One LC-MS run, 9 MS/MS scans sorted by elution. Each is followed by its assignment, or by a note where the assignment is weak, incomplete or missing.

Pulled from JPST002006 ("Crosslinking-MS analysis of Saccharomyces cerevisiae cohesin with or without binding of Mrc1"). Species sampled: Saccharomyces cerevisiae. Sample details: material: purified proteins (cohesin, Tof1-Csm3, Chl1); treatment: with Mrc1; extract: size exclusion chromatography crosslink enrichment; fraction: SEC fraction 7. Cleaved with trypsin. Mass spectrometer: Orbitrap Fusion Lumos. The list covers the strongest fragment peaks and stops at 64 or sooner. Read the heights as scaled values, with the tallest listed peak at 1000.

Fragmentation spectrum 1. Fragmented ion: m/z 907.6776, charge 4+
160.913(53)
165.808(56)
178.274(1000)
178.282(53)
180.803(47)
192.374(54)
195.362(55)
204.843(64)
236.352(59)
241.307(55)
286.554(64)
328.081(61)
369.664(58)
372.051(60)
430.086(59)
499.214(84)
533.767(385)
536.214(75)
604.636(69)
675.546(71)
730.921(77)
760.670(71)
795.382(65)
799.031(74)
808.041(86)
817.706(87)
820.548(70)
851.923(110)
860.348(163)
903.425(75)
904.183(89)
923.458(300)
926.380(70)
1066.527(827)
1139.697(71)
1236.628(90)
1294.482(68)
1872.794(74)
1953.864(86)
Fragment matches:
1066.527 → y9
533.767 → y9^2
1236.628 → y11 +GI
923.458 → y25^3
499.214 → b5
860.348 → b8 +M[Oxidation]DV
903.425 → precursor-17^4
Sequence: GPDTQM[Oxidation]DVPPQTAHDEDKTQAIGIPQATHQEQK [possible]

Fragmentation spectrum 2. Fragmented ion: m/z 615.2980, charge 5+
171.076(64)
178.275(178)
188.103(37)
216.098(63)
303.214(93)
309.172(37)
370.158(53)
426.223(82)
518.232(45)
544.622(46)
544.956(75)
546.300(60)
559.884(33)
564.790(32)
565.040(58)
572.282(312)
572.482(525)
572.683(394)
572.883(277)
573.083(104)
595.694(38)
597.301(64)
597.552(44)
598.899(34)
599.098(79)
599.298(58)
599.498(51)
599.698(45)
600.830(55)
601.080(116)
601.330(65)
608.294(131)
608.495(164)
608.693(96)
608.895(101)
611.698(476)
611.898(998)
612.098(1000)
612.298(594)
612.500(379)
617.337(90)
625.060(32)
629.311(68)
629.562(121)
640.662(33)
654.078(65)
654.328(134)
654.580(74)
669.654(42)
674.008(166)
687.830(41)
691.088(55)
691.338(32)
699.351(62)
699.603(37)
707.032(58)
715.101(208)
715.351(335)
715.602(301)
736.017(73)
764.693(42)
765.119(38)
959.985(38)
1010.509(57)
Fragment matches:
303.214 → y2 +KR
546.300 → y4 +QD
617.337 → y5 +A
309.172 → y5^2
426.223 → y7^2 +SF
544.622 → y14^3
959.985 → y17^2 +SAE
1010.509 → y18^2 +T
674.008 → y18^3
707.032 → y19^3 +V
572.282 → y25^5
216.098 → b2 +QS
518.232 → b9-18^2
188.103 → a2
611.698 → precursor-18^5
611.898 → precursor-17^5
544.956 → y14^3 iso1
572.482 → y25^5 iso1
572.683 → y25^5 iso2
572.883 → y25^5 iso3
612.098 → precursor-17^5 iso1
612.298 → precursor-17^5 iso2
612.500 → precursor-17^5 iso3
Sequence: QSPM[Oxidation]VEEHVTSAEERPIVADSFAQDKR [probable]
Molecular formula: C129H206N38O47S
Precursor mass error: -2.7 ppm
Species: Saccharomyces cerevisiae
Stretches of unproven order: Q1-S2, P3-H8, S11-E13, E14-D20, S21-F22, Q24-D25, K26-R27

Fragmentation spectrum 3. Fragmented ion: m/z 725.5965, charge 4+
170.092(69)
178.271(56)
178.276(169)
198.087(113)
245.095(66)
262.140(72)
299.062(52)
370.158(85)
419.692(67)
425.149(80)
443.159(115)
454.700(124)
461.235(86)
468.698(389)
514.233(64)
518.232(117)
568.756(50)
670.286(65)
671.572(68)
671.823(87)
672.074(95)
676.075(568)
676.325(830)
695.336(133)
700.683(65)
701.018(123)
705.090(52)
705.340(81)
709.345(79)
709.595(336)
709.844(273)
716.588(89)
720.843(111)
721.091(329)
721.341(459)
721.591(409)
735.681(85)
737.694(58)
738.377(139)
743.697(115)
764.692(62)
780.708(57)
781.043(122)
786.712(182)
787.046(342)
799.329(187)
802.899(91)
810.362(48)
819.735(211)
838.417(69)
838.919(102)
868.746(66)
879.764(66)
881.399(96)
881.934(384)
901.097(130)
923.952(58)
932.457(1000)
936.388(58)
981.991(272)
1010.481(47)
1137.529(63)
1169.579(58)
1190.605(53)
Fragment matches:
262.140 → y2 +DK
461.235 → y4 +AQ
695.336 → y6 +SF
810.362 → y7 +D
881.399 → y8 +A
1190.605 → y11 +PIV
738.377 → y13^2 +ER
802.899 → y14^2 +E
838.417 → y15^2 +A
881.934 → y16^2 +S
932.457 → y17^2 +T
981.991 → y18^2 +V
700.683 → y19^3 +H
743.697 → y20^3 +E
786.712 → y21^3 +E
819.735 → y22^3 +V
868.746 → y23^3 +M[Oxidation]
901.097 → y24^3 +P
676.075 → y24^4
443.159 → b4
735.681 → b20^3
764.692 → b21^3 +S
923.952 → y17-17^2
425.149 → b4-18
1137.529 → b21-18^2
709.595 → precursor-64^4
721.091 → precursor-18^4
721.341 → precursor-17^4
245.095 → int PM[Oxidation]
676.325 → y24^4 iso1
701.018 → y19^3 iso1
709.844 → precursor-64^4 iso1
721.591 → precursor-17^4 iso1
787.046 → y21^3 iso1
838.919 → y15^2 iso1
Sequence: [Gln->pyro-Glu]-QSPM[Oxidation]VEEHVTSAEERPIVADSFAQDK [probable]
Molecular formula: C123H191N33O46S
Precursor mass error: +7.8 ppm
Species: Saccharomyces cerevisiae
Stretches of unproven order: Q1-S2, E14-R15, P16-V18, A23-Q24, D25-K26

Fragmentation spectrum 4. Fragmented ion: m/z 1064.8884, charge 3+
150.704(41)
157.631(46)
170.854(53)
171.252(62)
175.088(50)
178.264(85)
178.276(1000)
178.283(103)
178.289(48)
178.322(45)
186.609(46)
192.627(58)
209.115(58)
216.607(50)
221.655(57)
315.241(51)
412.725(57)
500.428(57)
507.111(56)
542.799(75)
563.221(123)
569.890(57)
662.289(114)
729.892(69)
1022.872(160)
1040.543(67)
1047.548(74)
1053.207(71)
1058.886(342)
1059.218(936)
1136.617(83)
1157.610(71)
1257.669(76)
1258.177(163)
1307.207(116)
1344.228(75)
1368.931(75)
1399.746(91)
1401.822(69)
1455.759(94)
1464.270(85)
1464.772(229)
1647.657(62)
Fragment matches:
1136.617 → y20^2
1257.669 → y22^2 +LE
1307.207 → y23^2 +V
1399.746 → y25^2 +NA
1464.270 → y26^2 +E
1455.759 → y26-17^2
563.221 → b5-17
662.289 → b6-17
1157.610 → b21-17^2
1058.886 → precursor-18^3
1059.218 → precursor-17^3
1258.177 → y22^2 iso1
1464.772 → y26^2 iso1
Sequence: QHENAVLELGTVQREIESLIAEETNNKK [possible]

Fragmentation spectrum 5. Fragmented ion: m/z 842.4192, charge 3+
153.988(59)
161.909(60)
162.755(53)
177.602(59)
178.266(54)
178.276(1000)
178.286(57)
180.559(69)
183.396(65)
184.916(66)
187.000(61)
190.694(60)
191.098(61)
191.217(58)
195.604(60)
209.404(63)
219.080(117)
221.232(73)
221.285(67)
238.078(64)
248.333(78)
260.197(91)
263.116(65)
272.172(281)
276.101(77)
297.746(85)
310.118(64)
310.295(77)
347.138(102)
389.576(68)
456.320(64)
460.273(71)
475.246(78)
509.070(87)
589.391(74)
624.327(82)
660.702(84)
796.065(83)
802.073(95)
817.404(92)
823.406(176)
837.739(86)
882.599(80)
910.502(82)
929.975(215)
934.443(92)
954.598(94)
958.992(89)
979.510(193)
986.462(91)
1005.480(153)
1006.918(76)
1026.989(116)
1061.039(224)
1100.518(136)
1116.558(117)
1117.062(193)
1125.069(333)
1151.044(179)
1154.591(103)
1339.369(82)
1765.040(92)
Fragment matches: -
Sequence: no confident match

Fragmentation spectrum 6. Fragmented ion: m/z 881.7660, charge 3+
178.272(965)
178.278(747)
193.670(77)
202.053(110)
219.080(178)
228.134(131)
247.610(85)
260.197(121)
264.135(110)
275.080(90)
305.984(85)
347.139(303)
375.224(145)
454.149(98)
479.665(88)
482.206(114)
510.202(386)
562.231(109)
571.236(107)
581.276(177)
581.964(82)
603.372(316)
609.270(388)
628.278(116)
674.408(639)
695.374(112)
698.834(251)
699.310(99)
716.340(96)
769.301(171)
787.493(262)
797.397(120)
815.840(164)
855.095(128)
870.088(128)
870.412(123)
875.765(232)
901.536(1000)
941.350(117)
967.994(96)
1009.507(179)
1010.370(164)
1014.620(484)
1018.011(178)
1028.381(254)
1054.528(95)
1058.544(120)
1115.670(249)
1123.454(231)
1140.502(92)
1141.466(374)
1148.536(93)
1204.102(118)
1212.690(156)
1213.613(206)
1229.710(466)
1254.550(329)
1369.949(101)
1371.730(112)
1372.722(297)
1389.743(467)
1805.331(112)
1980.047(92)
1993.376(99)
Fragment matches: -
Sequence: no confident match

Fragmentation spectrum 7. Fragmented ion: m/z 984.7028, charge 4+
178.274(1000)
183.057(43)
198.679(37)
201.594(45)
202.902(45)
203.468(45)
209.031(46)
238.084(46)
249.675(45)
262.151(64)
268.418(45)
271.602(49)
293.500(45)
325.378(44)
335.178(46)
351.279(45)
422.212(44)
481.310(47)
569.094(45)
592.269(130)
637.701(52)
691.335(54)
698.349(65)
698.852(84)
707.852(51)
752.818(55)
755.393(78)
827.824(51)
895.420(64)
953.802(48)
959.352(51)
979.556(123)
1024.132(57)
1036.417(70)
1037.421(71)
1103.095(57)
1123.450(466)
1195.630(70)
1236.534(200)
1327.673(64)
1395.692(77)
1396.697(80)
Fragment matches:
262.151 → y2 +SR
592.269 → y5 +NSE
691.335 → y6 +V
1036.417 → y9 +DDD
1123.450 → y10 +S
1236.534 → y11 +L
979.556 → b10
1195.630 → b12 +SE
1395.692 → b14-18
698.349 → b14-18^2
698.852 → b14-18^2 iso1
1037.421 → y9 iso1
1396.697 → b14-18 iso1
Sequence: SLISLASHVASEMSIFDVNNNNNNQLSDDDVNSESR [possible]

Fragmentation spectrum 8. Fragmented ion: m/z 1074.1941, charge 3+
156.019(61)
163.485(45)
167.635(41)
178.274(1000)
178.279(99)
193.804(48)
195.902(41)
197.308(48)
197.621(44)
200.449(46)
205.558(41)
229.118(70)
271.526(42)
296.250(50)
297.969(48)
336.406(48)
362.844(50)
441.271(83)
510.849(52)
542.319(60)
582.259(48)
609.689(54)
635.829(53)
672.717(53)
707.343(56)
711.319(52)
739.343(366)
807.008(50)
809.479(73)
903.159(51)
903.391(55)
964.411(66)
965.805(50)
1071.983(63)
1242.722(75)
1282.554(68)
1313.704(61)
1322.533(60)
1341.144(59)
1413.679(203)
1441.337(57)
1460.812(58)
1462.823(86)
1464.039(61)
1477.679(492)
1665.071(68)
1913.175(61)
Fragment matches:
964.411 → y8
1477.679 → y13
739.343 → y13^2
229.118 → b2 +EV
441.271 → b4 +LV
542.319 → b5 +T
809.479 → b8 +PGL
1313.704 → b12
1413.679 → y13-64
707.343 → y13-64^2
Sequence: EVLVTPGLEFLDDTTIPVGLM[Oxidation]AQENSMER [probable]
Molecular formula: C139H226N34O49S2
Precursor mass error: -2.3 ppm
Species: Saccharomyces cerevisiae
Stretches of unproven order: E1-V2, L3-V4, P6-L8, E9-D12, D13-I16, P17-M21, A22-R29

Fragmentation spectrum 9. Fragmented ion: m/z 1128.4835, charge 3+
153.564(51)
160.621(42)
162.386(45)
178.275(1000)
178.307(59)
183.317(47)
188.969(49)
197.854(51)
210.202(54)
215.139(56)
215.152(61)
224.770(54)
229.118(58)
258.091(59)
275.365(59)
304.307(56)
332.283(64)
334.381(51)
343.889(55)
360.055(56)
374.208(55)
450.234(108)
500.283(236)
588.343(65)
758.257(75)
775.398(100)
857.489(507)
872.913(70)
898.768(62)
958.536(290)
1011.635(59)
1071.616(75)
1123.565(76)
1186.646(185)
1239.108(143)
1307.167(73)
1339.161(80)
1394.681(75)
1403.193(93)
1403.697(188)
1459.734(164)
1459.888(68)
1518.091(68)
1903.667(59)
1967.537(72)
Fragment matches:
500.283 → y4
857.489 → y7 +PLF
958.536 → y8 +T
1071.616 → y9 +I
1186.646 → y10 +D
Sequence: LQNS[Phospho]ANNNSDDEDVDDEELDITPLFPIDR [possible] or LQNSANNNS[Phospho]DDEDVDDEELDITPLFPIDR [unlikely]